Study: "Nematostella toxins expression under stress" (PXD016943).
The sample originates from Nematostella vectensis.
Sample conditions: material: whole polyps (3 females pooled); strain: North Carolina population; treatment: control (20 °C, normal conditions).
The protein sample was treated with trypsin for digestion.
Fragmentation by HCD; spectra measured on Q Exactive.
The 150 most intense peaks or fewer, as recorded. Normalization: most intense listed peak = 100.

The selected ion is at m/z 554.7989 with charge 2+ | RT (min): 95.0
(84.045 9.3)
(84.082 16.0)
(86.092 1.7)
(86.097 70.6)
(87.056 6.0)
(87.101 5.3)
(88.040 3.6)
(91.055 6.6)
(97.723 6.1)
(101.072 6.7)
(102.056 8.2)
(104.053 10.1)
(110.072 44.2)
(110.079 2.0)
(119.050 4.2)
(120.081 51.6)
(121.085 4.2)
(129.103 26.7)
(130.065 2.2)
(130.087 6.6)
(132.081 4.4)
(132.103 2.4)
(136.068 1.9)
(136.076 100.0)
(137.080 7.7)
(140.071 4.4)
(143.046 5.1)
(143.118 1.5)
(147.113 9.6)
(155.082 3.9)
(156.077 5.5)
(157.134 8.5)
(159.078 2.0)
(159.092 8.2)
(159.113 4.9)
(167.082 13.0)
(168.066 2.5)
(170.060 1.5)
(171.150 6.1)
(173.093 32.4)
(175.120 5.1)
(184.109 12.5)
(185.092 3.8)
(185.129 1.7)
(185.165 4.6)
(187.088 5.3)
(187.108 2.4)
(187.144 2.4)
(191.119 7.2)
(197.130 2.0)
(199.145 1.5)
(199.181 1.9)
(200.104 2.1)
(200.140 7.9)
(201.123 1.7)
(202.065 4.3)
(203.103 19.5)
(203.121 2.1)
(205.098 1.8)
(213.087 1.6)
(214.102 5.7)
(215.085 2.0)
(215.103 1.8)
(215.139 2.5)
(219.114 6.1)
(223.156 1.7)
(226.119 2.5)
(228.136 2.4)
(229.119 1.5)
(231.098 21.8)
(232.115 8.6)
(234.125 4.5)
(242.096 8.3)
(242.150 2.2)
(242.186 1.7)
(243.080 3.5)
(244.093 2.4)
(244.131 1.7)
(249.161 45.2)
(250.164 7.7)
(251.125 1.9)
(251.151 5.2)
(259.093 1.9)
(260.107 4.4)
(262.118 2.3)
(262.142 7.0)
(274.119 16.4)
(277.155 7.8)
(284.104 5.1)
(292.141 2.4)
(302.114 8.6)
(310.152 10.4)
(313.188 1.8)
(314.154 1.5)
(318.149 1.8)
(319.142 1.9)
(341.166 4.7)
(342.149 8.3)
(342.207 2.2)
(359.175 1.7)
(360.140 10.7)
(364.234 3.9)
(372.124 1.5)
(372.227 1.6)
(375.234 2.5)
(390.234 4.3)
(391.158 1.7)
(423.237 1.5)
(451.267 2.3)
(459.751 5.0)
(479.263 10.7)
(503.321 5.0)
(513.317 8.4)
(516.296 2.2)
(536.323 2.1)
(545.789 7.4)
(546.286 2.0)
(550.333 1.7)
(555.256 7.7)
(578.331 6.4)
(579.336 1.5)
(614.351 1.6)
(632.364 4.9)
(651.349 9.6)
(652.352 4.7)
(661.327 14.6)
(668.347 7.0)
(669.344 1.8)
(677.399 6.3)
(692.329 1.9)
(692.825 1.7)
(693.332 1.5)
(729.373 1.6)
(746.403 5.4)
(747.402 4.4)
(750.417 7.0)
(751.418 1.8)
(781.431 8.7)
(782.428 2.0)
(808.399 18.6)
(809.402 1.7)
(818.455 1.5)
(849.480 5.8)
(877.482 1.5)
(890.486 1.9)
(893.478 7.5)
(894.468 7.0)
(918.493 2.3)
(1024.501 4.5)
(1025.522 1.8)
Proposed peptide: QMVVDILHPG - almost certain
PTMs: none
Chemical formula: C49H81N13O14S
Calculated monoisotopic mass: 1107.5747 Da
Error: +7.7 ppm
Intensity explained: 30%
Source protein: 40S ribosomal protein S24 (NEMVEDRAFT_v1g244934, A7SFM1)
Organism: Nematostella vectensis
Termini: one end was not made by the enzyme
Order not fixed by the main ion series: Q1-M2, P9-G10
Fragment matches:
  84.045 immonium Q-NH3
  86.097 immonium L/I
  87.101 immonium L/I M+1
  88.040 immonium D
  101.072 a1
  104.053 immonium M
  110.072 immonium H
  155.082 y2-H2O
  173.093 y2
  232.115 a2
  242.096 b2-H2O
  243.080 b2-NH3
  260.107 b2
  292.141 y3-H2O
  310.152 y3
  341.166 b3-H2O
  342.149 b3-NH3
  359.175 b3
  364.234 int ILH
  423.237 y4
  459.751 b8-H2O++
  479.263 int DILH
  536.323 y5
  545.789 precursor-H2O++
  546.286 precursor-H2O++ M+1
  651.349 y6
  652.352 y6 M+1
  668.347 b6-H2O
  669.344 b6-H2O M+1
  750.417 y7
  751.418 y7 M+1
  781.431 b7-H2O
  782.428 b7-H2O M+1
  849.480 y8
  918.493 b8-H2O